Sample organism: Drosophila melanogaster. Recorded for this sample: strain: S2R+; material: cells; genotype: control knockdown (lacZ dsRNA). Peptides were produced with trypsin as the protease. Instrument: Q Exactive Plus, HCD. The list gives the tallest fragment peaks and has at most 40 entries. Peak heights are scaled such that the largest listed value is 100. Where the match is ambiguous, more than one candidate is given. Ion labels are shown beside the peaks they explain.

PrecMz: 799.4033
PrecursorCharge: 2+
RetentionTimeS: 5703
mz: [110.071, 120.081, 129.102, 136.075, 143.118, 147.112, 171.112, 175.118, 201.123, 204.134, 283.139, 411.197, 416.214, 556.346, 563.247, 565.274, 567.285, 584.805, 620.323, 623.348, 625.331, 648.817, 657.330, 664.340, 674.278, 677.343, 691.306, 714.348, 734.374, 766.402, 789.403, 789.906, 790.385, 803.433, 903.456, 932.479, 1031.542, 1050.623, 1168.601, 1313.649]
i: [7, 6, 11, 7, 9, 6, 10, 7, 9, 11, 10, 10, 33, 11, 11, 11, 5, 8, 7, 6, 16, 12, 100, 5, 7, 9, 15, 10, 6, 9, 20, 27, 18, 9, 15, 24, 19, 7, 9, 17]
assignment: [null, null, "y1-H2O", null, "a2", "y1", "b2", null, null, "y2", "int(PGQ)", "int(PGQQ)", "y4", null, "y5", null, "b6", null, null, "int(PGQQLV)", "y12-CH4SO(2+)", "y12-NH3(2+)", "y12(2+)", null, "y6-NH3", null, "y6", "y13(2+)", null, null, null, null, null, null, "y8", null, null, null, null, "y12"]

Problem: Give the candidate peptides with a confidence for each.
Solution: GLNPGQQLVQM[Oxidation]PDGK (confident, 99%)

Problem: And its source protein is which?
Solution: Nucleosome-remodeling factor subunit NURF301 (E(bx), Q9W0T1), residues 1607 to 1621.

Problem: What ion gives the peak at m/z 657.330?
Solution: The ion y12(2+) gives the peak at m/z 657.330; it corresponds to the last 12 residues (PGQQLVQMPDGK), charge 2+.

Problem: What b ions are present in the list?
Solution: b2 and b6.